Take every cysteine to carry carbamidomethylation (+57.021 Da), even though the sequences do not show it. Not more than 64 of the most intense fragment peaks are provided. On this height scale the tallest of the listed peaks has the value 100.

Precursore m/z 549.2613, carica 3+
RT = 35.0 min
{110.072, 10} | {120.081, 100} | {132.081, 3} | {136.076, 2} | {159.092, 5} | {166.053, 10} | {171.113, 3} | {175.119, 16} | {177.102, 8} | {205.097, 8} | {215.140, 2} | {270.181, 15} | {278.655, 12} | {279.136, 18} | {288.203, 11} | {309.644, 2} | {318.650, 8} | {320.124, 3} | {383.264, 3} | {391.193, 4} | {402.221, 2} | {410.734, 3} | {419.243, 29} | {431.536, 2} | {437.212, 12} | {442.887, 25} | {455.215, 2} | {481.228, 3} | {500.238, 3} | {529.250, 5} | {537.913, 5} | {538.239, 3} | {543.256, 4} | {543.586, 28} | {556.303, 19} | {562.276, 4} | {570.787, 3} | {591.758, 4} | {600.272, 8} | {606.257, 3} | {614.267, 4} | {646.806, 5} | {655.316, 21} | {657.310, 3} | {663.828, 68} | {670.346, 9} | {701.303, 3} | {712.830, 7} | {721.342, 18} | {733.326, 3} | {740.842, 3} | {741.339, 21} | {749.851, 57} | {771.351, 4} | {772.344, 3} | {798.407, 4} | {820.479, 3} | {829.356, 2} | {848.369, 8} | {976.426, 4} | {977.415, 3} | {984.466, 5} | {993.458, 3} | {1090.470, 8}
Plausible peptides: {"FGDWRGEQNHMIR": "99%"}
PTMs: none; Chemical formula: C71H104N24O20S; Precursor error: +2.5 ppm; Matched intensity: 79%; Bonds covered: 11 of 12; Source protein: Uronyl 2-sulfotransferase (UST, Q9Y2C2); Taxon: Homo sapiens
Matched peaks: 175.119 y1, 288.203 y2, 419.243 y3, 556.303 y4, 278.655 y4^2, 670.346 y5, 798.407 y6, 984.466 y8, 570.787 y9^2, 663.828 y10^2, 442.887 y10^3, 721.342 y11^2, 481.228 y11^3, 749.851 y12^2, 500.238 y12^3, 205.097 b2, 320.124 b3, 848.369 b7, 976.426 b8, 1090.470 b9, 614.267 b10^2, 402.221 y3-NH3, 391.193 y6-NH3^2, 562.276 y9-NH3^2, 655.316 y10-NH3^2, 712.830 y11-NH3^2, 740.842 y12-H2O^2, 741.339 y12-NH3^2, 177.102 a2, 543.256 precursor-H2O^3, 543.586 precursor-NH3^3, 529.250 internal-WRGE, 110.072 imm. H, 120.081 imm. F, 159.092 imm. W

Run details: Sample organism: Homo sapiens. The digestion used trypsin. The technique used to fragment the peptides was HCD.